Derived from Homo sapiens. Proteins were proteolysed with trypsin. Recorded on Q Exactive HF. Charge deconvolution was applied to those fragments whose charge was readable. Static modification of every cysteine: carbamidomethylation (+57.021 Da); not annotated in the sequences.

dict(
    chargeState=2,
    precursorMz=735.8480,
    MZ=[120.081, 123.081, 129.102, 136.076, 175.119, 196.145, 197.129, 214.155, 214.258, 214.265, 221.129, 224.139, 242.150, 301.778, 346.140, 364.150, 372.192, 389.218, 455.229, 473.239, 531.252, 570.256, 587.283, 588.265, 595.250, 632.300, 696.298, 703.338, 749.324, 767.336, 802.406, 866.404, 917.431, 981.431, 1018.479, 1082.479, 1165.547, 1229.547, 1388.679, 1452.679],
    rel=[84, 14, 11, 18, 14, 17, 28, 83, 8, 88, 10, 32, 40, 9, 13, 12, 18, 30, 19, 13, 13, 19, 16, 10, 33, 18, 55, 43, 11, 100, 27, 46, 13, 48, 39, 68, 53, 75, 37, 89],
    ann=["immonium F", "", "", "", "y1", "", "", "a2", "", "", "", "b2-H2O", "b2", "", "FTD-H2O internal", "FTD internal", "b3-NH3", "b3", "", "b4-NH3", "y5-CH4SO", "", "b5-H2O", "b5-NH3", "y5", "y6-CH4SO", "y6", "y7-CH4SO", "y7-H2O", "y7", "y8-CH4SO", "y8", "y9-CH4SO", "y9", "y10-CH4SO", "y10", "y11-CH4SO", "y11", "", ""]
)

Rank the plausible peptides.
QLFTDVATGEM(+15.99)SR (99%)

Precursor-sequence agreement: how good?
From the calculated m/z, 735.8483, an error of -0.4 ppm follows.

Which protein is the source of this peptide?
Tetratricopeptide repeat protein 27 (TTC27, Q6P3X3), residues 804 to 816.